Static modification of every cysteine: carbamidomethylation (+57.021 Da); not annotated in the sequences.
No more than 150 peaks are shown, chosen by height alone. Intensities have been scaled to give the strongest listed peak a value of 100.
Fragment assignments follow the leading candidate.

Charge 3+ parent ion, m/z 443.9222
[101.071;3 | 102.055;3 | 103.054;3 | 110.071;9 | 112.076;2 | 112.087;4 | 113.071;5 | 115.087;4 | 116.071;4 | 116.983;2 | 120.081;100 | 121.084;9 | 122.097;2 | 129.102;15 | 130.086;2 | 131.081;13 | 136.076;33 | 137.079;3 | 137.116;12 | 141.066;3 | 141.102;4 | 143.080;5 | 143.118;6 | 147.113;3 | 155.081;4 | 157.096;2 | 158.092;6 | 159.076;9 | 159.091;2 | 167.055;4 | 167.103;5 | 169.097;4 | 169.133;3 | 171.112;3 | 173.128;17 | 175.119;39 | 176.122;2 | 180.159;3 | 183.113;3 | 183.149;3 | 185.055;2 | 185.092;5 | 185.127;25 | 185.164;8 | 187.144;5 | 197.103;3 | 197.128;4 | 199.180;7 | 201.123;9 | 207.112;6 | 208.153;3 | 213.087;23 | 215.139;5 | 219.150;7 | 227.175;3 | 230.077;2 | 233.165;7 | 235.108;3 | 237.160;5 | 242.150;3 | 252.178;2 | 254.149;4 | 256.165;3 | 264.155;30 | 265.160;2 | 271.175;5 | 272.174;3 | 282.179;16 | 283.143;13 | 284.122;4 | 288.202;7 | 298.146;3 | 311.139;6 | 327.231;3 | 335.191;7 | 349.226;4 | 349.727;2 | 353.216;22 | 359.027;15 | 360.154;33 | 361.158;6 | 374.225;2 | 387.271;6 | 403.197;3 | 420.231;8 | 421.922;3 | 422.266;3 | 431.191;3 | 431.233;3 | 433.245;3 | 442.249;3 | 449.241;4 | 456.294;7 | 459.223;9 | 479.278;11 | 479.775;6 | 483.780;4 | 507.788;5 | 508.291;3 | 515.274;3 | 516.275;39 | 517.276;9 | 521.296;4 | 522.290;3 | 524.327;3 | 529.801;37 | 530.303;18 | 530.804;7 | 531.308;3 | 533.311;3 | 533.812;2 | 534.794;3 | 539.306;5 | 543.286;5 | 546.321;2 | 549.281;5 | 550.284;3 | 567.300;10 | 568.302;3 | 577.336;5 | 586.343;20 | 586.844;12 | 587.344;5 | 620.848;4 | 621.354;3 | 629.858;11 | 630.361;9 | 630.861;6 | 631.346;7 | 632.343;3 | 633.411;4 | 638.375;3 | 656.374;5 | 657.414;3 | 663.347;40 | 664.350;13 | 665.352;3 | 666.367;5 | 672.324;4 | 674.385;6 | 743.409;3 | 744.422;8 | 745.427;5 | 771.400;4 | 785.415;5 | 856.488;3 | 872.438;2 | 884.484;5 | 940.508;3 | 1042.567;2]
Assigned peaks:
m/z 175.12: y1 +R
m/z 288.20: y2 +L
m/z 387.27: y3 +V
m/z 631.35: y5 +DE
m/z 744.42: y6 +L
m/z 479.28: y8²⁺ +GR
m/z 529.80: y9²⁺ +T
m/z 586.34: y10²⁺ +L
m/z 629.86: y11²⁺ +S
m/z 159.08: b2 +AS
m/z 158.09: y1-NH3
m/z 271.18: y2-NH3
m/z 442.25: y7-NH3²⁺
m/z 577.34: y10-H2O²⁺
m/z 620.85: y11-H2O²⁺
m/z 141.07: b2-H2O
m/z 254.15: b3-H2O
m/z 131.08: a2
m/z 102.06: imm(E)
m/z 112.09: imm(R-NH3)
m/z 176.12: y1 13C
m/z 479.78: y8²⁺ 13C
m/z 530.30: y9²⁺ 13C
m/z 530.80: y9²⁺ 13C2
m/z 531.31: y9²⁺ 13C3
m/z 586.84: y10²⁺ 13C
m/z 587.34: y10²⁺ 13C2
m/z 621.35: y11-H2O²⁺ 13C
m/z 630.36: y11²⁺ 13C
m/z 630.86: y11²⁺ 13C2
m/z 745.43: y6 13C
Plausible peptides:
1. ASLTGRLDEVLR (very high, 99%)
Chemical formula: C56H100N18O19
Theoretical neutral mass: 1328.7412 Da
Bond coverage: 9 of 11
Protein: Signal transducer and activator of transcription 6 (STAT6, P42226)
Species: Homo sapiens
Measured neutral mass: 1328.745 Da
Order not shown by the fragments: G5-R6, D8-E9

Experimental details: The sample analysed here came from Homo sapiens. The sample: material: breast tumour tissue (FFPE) spiked with super-SILAC mix. Proteolysis was carried out with trypsin. Fragmentation method: HCD.